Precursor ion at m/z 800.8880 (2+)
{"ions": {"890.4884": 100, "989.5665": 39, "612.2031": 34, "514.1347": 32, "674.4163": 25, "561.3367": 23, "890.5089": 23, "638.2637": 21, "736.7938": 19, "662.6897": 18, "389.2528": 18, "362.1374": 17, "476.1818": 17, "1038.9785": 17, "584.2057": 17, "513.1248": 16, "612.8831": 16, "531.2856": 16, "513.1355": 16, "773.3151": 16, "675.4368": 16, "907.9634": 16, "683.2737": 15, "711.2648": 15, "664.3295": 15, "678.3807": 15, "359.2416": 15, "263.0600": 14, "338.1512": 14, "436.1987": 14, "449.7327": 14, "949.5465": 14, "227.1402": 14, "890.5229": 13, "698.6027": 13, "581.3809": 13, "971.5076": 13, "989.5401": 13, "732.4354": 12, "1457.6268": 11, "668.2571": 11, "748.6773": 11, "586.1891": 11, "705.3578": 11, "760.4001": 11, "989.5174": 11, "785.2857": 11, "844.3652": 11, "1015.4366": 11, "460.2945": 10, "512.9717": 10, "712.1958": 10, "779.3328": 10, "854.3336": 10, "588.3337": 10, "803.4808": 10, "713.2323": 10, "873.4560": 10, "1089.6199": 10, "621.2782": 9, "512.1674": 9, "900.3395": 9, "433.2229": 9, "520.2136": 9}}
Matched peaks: 890.49 y_8, 989.57 y_9, 612.20 b_5, 674.42 y_6, 561.34 y_5, 389.25 y_3, 362.14 int VDM(+15.99), 584.21 a_5, 513.14 b_4, 683.27 a_6, 711.26 b_6, 460.29 y_4, 873.46 y_8-NH3
Proposed peptide: C(+47.98)VDM(+15.99)VVSELTATIR 85%
Modifications: trioxidation on C1 and oxidation on M4
Precursor mass error: +8.1 ppm
Intensity explained: 33%
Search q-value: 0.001
Taxon: Homo sapiens
Precursor neutral mass: 1599.761 Da
Order taken from the database: C1-M4, S7-E8, T12-R14

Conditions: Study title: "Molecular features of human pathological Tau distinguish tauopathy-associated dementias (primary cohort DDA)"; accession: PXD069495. The sample was taken from Homo sapiens. Experimental condition: material: cerebral cortex; clinical group: chronic traumatic encephalopathy; extract: sarkosyl-insoluble fraction. The enzyme used for digestion was trypsin. Instrument: timsTOF Pro.